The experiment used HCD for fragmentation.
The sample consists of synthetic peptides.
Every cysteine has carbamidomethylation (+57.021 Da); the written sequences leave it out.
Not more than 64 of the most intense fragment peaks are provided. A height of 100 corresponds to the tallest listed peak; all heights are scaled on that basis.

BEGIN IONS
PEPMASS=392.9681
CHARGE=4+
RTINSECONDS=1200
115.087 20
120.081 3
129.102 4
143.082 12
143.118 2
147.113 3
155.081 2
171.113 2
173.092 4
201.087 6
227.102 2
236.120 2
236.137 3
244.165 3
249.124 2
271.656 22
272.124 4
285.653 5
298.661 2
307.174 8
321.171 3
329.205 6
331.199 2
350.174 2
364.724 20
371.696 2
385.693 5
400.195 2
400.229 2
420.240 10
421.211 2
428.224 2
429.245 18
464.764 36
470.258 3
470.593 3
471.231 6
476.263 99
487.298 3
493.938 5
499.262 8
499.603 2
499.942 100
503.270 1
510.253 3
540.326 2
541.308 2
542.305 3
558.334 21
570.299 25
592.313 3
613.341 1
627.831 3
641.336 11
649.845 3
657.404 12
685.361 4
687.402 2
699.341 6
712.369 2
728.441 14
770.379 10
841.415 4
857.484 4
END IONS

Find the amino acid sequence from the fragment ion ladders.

The precursor at m/z 392.9681 with charge 4+ has a neutral mass of 1567.843 Da.

y series from the C-terminal end, starting value H2O + H+ (19.018):
y1 147.113: +128.095 = K
y2 244.165: +97.052 = P
y3 331.199: +87.034 = S
y4 487.298: +156.099 = R
y5 558.334: +71.036 = A
y6 657.404: +99.070 = V
y7 728.441: +71.037 = A
y8 857.484: +129.043 = E
MH+ exceeds the last y ion by 711.37, corresponding to a gap, not read here

The b ions, taken from the N-terminus, build up from a proton (1.007):
b2 143.082: +142.075 = maybe A + A
b? 471.231: +328.149 = a gap, not read here
b? 570.299: +99.068 = V
b? 641.336: +71.037 = A
b? 712.369: +71.033 = A
b? 841.415: +129.046 = E

Sequence with mass gaps: <142.075><328.149>VAAEAVARSPK.

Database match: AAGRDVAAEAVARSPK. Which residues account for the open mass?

- AA: calculated 142.074, observed 142.075
- GRD: calculated 328.150, observed 328.149
The peptide's calculated mass is 1567.843 Da.

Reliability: 99%
Peaks accounted for: [(115.087, "a(2)"), (129.102, "y(1)-H2O"), (143.082, "b(2)"), (143.118, "VA-CO internal"), (147.113, "y(1)"), (171.113, "VA internal"), (173.092, "AE-CO internal"), (201.087, "AE internal"), (236.120, "b(5)^2"), (244.165, "y(2)"), (272.124, "AAE internal"), (285.653, "b(6)^2"), (321.171, "b(7)^2"), (329.205, "y(6)^2"), (331.199, "y(3)"), (364.724, "y(7)^2"), (400.195, "AGRD internal"), (420.240, "y(8)-H2O^2"), (421.211, "b(9)^2"), (428.224, "GRDV internal"), (429.245, "y(8)^2"), (464.764, "y(9)^2"), (471.231, "b(5)"), (476.263, "y(14)^3"), (487.298, "y(4)"), (499.942, "y(15)^3"), (540.326, "y(5)-H2O"), (541.308, "y(5)-NH3"), (542.305, "a(6)"), (558.334, "y(5)"), (570.299, "b(6)"), (613.341, "a(7)"), (641.336, "b(7)"), (657.404, "y(6)"), (712.369, "b(8)"), (728.441, "y(7)"), (841.415, "b(9)"), (857.484, "y(8)")]